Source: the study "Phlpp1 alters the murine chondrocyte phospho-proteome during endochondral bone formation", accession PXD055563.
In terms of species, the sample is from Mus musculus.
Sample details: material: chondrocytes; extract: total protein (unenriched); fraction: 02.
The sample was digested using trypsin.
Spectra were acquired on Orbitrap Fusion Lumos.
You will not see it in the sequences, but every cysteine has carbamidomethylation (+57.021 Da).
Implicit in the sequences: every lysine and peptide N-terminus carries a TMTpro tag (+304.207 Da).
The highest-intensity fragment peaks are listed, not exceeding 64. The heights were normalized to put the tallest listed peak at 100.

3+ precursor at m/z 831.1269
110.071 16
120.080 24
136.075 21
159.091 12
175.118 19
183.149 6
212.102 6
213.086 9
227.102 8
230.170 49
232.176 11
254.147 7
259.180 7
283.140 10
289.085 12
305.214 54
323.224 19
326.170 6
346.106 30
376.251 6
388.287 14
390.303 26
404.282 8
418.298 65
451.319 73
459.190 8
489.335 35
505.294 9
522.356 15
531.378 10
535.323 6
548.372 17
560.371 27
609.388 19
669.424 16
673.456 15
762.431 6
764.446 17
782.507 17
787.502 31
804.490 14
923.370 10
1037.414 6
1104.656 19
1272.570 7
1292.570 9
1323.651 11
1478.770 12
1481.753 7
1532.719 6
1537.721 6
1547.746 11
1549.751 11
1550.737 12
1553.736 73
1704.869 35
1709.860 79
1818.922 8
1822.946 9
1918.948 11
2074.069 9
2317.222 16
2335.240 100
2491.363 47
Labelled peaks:
y1 +K: 451.32
y2 +A: 522.36
y3 +F: 669.42
y4 +I: 782.51
y11: 1478.77
y13 +PE: 1704.87
y14 +N: 1818.92
y17 +AAL: 2074.07
b1 +L: 418.30
b2 +A: 489.34
b3 +A: 560.37
b4 +L: 673.46
b5 +N: 787.50
b14: 1709.86
b15 +I: 1822.95
a1: 390.30
precursor: 2491.36
Imm-F: 120.08
tag ion: 305.21
Proposed sequence: LAALNPESNTSGLDIFAK with a sodium ion in place of a proton (+21.982 Da); the site is not settled (90%)
From protein: Chloride intracellular channel protein 1 (Clic1, Q9Z1Q5); Protein's organism: Mus musculus; Measured neutral mass: 2490.359 Da